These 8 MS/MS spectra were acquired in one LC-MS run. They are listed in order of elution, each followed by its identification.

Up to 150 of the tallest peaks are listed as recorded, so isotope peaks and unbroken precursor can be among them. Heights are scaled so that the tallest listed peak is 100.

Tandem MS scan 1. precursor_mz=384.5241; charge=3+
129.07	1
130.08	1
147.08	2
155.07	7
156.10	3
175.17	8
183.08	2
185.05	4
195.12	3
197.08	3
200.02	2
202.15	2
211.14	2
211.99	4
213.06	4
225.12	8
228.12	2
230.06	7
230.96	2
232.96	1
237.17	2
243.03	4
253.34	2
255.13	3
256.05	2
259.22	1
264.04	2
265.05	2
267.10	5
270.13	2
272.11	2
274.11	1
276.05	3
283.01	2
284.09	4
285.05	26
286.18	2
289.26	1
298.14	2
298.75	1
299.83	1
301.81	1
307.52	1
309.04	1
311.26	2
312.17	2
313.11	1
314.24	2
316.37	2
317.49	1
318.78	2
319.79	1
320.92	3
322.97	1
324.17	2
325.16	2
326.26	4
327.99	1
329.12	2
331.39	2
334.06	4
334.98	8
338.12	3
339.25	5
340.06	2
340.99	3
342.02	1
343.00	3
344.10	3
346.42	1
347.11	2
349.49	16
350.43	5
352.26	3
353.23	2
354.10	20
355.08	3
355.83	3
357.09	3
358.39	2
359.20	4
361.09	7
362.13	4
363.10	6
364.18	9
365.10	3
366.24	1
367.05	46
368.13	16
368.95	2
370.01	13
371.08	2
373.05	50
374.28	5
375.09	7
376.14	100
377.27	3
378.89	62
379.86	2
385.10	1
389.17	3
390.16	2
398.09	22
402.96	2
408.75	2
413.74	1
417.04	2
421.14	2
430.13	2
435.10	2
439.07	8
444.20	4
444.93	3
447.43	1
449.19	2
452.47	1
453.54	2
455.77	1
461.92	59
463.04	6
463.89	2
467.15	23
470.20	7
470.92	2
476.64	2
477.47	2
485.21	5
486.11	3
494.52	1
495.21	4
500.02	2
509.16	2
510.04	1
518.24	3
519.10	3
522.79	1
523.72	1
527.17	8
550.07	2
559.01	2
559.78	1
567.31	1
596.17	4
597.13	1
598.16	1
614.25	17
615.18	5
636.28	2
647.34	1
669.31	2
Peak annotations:
147.08: y_1
230.06: b_2
378.89: p-H2O 3+
389.17: y_3
461.92: y_7 2+
518.24: y_4
Proposed peptides:
#1 DNFKEELEK: 0.98
Molecular formula: C50H78N12O19
Calculated monoisotopic mass: 1150.5506 Da
Intensity explained: 16%

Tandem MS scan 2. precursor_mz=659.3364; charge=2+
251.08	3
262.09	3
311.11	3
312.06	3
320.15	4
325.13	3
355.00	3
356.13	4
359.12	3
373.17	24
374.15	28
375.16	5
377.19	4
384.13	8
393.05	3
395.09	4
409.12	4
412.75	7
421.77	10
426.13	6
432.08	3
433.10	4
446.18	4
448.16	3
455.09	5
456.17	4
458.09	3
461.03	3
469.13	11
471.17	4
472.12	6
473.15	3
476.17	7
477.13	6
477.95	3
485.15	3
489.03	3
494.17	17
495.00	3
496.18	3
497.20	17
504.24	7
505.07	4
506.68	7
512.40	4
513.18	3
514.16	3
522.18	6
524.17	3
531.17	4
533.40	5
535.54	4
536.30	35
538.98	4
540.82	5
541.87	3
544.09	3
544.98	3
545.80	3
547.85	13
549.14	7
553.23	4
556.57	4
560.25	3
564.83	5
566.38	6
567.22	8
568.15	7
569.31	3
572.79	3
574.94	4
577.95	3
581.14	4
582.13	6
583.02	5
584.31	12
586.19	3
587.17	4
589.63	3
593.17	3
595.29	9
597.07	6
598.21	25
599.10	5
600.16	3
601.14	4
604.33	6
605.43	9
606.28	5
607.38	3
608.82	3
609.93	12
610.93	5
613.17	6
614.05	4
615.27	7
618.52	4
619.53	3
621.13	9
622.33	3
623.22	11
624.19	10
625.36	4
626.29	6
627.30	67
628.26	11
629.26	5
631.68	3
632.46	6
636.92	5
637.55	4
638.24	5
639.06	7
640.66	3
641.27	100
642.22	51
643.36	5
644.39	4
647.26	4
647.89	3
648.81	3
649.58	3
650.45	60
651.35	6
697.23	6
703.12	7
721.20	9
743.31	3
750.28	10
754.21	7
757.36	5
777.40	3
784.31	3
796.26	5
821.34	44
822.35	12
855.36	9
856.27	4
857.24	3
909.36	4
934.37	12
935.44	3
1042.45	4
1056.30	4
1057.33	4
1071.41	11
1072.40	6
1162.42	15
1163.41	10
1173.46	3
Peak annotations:
262.09: y_2
356.13: a_3
384.13: b_3
409.12: y_3
469.13: a_4
497.20: b_4
522.18: y_4
536.30: y_9 2+
609.93: y_10 2+
621.13: y_5
622.33: y_5 M+1
650.45: p-H2O 2+
697.23: b_6
750.28: y_6
796.26: b_7
821.34: y_7
822.35: y_7 M+1
909.36: b_8
934.37: y_8
935.44: y_8 M+1
1071.41: y_9
1072.40: y_9 M+1
Proposed peptides:
#1 VM[+15.9949]HIAEVLM[+15.9949]SR: 0.99
Molecular formula: C55H96N16O17S2
Calculated monoisotopic mass: 1316.6581 Da
Intensity explained: 24%

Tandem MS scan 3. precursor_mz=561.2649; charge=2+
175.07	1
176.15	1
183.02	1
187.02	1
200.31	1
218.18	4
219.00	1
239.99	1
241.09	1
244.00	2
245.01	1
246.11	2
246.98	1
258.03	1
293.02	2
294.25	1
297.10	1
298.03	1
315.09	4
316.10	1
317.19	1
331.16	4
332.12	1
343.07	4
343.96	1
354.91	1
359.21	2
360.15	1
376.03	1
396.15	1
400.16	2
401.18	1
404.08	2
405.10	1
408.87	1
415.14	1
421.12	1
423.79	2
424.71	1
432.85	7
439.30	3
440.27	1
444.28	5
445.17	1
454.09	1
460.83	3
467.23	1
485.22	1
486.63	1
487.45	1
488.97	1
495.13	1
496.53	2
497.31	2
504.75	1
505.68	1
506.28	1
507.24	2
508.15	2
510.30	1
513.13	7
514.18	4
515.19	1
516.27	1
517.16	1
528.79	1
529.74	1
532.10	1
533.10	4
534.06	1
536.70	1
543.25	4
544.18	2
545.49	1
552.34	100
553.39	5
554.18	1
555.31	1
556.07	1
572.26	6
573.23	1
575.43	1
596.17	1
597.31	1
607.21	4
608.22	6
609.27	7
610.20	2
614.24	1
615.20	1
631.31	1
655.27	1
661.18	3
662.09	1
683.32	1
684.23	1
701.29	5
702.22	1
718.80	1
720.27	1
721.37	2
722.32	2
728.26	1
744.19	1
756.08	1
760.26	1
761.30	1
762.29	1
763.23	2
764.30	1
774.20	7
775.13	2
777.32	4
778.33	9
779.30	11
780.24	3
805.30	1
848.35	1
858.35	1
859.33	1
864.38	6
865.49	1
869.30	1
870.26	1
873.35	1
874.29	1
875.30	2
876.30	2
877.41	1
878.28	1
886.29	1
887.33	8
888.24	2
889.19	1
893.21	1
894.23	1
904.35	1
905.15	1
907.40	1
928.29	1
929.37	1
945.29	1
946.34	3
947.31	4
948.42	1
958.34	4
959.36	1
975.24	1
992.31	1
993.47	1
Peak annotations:
246.11: y_2
359.21: y_3
360.15: y_3 M+1
513.13: y_5
552.34: p-H2O 2+
876.30: b_9
877.41: b_9 M+1
947.31: b_10
948.42: b_10 M+1
958.34: y_10
959.36: y_10 M+1
Proposed peptides:
#1 YESDGGPGIAR: 0.99
Molecular formula: C47H72N14O18
Calculated monoisotopic mass: 1120.5149 Da
Intensity explained: 36%

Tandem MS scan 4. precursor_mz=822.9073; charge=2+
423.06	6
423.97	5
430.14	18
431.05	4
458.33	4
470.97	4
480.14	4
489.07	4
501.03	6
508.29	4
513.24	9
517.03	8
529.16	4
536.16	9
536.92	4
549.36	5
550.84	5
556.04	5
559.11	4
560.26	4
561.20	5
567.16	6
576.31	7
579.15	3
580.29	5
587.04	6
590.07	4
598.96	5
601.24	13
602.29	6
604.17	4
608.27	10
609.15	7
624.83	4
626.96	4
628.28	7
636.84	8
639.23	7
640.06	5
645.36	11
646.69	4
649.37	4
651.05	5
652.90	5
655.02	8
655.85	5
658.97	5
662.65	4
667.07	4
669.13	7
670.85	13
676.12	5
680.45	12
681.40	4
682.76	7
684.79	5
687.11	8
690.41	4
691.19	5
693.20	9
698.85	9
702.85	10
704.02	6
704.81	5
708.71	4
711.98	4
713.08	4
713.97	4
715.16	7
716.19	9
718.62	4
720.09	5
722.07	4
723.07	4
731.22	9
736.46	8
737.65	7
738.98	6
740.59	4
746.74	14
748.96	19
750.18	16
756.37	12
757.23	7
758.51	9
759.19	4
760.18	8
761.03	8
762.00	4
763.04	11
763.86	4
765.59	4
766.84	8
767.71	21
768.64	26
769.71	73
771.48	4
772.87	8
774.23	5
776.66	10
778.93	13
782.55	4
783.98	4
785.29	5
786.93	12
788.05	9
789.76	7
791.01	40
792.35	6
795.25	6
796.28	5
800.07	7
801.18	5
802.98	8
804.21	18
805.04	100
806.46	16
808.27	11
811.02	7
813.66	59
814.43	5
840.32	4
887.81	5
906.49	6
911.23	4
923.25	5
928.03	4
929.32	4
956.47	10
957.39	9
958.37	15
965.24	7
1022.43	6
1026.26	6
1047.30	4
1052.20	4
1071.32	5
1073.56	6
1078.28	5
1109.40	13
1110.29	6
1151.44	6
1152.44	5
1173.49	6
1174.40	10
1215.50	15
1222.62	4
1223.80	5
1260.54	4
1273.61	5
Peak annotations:
423.06: b_3
430.14: y_4
431.05: y_4 M+1
536.16: b_4
567.16: y_5
680.45: y_6
681.40: y_6 M+1
813.66: p-H2O 2+
1022.43: y_9
1109.40: y_10
1110.29: y_10 M+1
1215.50: b_10
1222.62: y_11
Proposed peptides:
#1 M[+15.9949]FQLSVQDIHPGEK: 0.99
Molecular formula: C72H113N19O23S
Calculated monoisotopic mass: 1643.7977 Da
Intensity explained: 13%

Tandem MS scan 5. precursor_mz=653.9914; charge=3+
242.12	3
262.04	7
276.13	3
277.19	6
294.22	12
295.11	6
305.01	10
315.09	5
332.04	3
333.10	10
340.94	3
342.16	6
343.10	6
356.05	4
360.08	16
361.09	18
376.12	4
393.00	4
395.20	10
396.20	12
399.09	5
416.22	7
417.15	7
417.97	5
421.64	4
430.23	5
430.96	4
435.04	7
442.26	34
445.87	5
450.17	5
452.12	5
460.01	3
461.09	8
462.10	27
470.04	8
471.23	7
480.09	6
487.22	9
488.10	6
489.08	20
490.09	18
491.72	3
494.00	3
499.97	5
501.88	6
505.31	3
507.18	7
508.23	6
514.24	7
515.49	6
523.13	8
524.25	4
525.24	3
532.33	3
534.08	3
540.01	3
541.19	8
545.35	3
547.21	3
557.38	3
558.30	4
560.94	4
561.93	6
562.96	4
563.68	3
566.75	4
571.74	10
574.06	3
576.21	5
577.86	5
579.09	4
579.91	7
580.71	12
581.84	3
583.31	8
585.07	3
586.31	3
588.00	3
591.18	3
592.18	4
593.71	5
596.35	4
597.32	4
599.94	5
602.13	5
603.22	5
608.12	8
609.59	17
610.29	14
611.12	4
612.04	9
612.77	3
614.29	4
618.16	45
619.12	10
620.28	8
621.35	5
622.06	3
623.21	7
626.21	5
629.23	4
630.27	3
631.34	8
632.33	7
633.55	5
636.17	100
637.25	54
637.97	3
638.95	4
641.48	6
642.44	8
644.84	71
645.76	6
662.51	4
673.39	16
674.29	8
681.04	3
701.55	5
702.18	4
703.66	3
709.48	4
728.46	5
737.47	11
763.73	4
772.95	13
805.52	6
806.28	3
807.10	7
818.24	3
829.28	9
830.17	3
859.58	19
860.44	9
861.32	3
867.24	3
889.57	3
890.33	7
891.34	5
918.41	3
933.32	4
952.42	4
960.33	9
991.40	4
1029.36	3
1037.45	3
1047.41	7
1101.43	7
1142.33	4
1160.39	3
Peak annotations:
416.22: y_3
442.26: b_4
487.22: y_4
558.30: y_5
571.74: y_10 2+
614.29: b_6
673.39: y_6
674.29: y_6 M+1
737.47: b_14 2+
772.95: b_15 2+
829.28: b_16 2+
859.58: y_7
860.44: y_7 M+1
Proposed peptides:
#1 LLNTTAGM[+15.9949]DPAWDAAIQR: 0.99
Molecular formula: C84H134N24O28S
Calculated monoisotopic mass: 1958.9520 Da
Intensity explained: 13%

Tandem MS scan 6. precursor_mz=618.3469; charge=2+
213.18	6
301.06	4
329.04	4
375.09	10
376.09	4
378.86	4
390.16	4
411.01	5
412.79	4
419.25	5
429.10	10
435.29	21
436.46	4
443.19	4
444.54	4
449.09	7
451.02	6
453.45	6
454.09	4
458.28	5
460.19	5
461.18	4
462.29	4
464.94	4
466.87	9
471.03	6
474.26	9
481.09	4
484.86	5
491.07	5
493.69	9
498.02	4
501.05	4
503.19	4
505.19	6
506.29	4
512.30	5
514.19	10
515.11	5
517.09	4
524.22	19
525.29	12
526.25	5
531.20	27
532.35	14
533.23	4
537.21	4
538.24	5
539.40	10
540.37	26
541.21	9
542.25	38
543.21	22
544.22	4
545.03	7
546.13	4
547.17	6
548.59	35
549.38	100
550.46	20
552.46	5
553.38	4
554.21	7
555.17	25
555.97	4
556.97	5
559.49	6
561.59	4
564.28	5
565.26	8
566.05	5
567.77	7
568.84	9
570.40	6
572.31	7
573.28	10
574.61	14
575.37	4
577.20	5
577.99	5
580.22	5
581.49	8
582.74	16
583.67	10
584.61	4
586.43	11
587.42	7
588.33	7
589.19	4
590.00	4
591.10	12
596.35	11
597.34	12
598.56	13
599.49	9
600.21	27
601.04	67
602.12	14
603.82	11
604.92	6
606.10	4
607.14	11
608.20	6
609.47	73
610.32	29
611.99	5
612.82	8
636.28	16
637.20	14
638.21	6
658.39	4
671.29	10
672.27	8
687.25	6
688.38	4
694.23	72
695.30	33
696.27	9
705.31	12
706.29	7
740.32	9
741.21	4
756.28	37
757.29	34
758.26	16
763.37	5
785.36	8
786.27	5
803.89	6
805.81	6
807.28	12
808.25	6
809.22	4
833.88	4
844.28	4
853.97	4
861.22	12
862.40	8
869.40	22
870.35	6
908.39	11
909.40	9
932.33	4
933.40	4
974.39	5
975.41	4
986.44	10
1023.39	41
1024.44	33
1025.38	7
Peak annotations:
213.18: b_2
375.09: y_3
429.10: b_4
474.26: y_4
514.19: y_5-NH3 or a_5
524.22: b_5-H2O
531.20: y_5
542.25: b_5
568.84: y_10 2+
609.47: p-H2O 2+
687.25: b_6-H2O
694.23: y_6
695.30: y_6 M+1
705.31: b_6
706.29: b_6 M+1
807.28: y_7
808.25: y_7 M+1
861.22: b_8
862.40: b_8 M+1
908.39: y_8
974.39: b_9
1023.39: y_9
1024.44: y_9 M+1
Proposed peptides:
#1 VLDTIYGVIDK: 0.99
Molecular formula: C57H94N12O18
Calculated monoisotopic mass: 1234.6809 Da
Intensity explained: 28%

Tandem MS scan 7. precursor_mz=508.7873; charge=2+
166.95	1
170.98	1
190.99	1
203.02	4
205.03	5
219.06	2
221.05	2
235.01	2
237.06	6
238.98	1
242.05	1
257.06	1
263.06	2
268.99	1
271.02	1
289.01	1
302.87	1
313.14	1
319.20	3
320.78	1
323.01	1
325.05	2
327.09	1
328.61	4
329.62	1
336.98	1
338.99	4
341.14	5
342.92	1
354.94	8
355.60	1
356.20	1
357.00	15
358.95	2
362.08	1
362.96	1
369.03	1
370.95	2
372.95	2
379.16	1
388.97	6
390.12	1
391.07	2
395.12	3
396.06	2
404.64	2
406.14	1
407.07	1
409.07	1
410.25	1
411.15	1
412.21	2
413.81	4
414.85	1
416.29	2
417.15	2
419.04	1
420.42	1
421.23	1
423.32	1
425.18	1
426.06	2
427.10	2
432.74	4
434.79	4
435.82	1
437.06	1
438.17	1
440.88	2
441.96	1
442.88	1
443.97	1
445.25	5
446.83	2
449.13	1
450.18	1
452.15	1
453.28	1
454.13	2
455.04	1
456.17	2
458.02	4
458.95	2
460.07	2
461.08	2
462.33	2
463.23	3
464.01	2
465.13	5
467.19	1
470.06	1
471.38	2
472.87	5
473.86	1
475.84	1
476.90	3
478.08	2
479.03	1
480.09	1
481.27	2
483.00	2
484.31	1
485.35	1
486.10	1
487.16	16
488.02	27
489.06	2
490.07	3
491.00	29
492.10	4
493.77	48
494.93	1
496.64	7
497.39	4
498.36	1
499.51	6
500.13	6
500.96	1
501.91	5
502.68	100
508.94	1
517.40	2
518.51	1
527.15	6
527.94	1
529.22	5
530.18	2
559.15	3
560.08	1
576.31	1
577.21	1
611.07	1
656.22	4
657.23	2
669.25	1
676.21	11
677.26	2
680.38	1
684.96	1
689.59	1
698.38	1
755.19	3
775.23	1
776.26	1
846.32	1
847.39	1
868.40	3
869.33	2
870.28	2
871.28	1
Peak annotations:
341.14: b_4
458.02: y_3
488.02: b_5
489.06: b_5 M+1
529.22: y_4
530.18: y_4 M+1
559.15: b_6
560.08: b_6 M+1
656.22: b_7
657.23: b_7 M+1
676.21: y_5
677.26: y_5 M+1
Proposed peptides:
#1 GIAVFAPWR: 0.90
Molecular formula: C50H73N13O10
Calculated monoisotopic mass: 1015.5603 Da
Intensity explained: 13%

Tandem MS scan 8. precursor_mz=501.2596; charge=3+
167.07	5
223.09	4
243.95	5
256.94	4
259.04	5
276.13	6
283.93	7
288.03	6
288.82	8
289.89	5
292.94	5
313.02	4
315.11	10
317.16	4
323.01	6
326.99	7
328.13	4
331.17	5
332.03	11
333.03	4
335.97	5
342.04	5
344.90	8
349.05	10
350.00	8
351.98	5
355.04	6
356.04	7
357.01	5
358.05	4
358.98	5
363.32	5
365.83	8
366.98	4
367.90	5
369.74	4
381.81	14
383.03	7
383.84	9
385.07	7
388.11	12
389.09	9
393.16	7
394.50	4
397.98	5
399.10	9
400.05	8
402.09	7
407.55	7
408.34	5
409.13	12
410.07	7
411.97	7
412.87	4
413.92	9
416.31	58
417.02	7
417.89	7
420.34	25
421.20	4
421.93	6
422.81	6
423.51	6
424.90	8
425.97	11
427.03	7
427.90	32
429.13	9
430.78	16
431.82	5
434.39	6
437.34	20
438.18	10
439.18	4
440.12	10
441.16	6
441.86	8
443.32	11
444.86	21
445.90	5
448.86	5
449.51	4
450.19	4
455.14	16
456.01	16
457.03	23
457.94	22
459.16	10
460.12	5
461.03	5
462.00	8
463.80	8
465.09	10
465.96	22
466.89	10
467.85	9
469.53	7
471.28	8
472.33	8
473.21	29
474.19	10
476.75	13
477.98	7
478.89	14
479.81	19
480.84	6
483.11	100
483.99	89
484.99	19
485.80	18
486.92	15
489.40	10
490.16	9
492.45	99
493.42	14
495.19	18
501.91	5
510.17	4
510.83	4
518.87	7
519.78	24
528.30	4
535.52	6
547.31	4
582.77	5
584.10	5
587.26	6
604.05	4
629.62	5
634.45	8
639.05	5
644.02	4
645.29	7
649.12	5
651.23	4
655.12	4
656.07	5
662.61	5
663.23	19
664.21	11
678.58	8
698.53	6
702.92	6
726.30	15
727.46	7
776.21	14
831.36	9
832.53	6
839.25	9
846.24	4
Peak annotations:
349.05: y_3
420.34: b_8 2+
471.28: b_4
663.23: y_5
664.21: y_5 M+1
678.58: b_12 2+ or y_12-H2O 2+
726.30: b_7
727.46: b_7 M+1
Proposed peptides:
#1 QDNLLAAIWQDSK: 0.85
Molecular formula: C66H104N18O22
Calculated monoisotopic mass: 1500.7573 Da
Intensity explained: 7%

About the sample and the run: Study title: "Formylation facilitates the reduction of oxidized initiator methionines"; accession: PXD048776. This sample is of Escherichia coli origin. The study asks how formylation or acetylation of initiator methionines affects their oxidation and their enzymatic reduction by methionine sulfoxide reductases. These two runs appear to be in vitro assays of a formylated MobB N-terminal substrate reduced by MsrA or by MsrB. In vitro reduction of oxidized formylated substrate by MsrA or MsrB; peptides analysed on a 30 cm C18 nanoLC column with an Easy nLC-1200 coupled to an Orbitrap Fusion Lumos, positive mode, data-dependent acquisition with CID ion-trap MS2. Recorded for this sample: method: C18 nanoLC, Orbitrap Fusion Lumos, positive mode, DDA CID. The digest was prepared with trypsin. Fragmentation by CID. Fragments were measured at unit resolution, so match them within 0.5 m/z.